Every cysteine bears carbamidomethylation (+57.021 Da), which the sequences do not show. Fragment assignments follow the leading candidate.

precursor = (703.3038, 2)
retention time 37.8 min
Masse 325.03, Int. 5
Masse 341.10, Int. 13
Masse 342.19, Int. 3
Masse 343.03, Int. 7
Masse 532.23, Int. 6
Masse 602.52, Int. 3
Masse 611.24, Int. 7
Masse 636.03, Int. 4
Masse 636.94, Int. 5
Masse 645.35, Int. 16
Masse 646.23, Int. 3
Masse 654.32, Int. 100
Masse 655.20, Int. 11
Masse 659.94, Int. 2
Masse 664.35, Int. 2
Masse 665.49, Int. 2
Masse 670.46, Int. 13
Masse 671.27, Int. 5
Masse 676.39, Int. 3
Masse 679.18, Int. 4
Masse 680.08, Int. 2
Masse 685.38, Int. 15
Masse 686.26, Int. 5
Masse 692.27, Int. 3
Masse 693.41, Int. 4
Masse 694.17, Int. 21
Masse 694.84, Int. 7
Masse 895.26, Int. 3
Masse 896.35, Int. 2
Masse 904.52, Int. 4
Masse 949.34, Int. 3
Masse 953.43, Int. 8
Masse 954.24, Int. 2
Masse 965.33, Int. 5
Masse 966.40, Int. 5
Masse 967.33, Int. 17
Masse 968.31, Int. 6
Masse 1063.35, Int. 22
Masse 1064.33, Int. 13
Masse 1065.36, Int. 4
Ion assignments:
325.03	b4-H2O
341.10	y3
343.03	b4
532.23	y11²⁺
654.32	parent-H3PO4²⁺
679.18	b8-H2O
680.08	b8-H2O 13C
692.27	y7-NH3
694.17	parent-H2O²⁺
895.26	y9
949.34	y10-NH3
965.33	y11-H3PO4
967.33	b12-H3PO4
968.31	b12-H3PO4 13C
1063.35	y11
1065.36	b12
Match: SPGTPAGEGSGS[+79.9663]PPK
ID confidence: 0.60
Other candidates: SPGTPAGEGS[+79.9663]GSPPK (confidence 0.40)

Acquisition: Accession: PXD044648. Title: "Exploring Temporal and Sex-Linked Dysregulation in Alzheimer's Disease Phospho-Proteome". Sample from Mus musculus. Global hippocampal phosphoproteome profiling of the 5XFAD familial Alzheimer's disease mouse model versus wild-type mice across three ages (three, six and nine months) with equal numbers of males and females. These runs belong to the nine-month time point. Sample details: material: hippocampus; time: 9 months of age; extract: TiO2-enriched phosphopeptides. Enzyme: trypsin. Spectra were acquired by CID fragmentation; the instrument was LTQ Orbitrap Elite. Expect fragment mass errors of up to 0.5 m/z.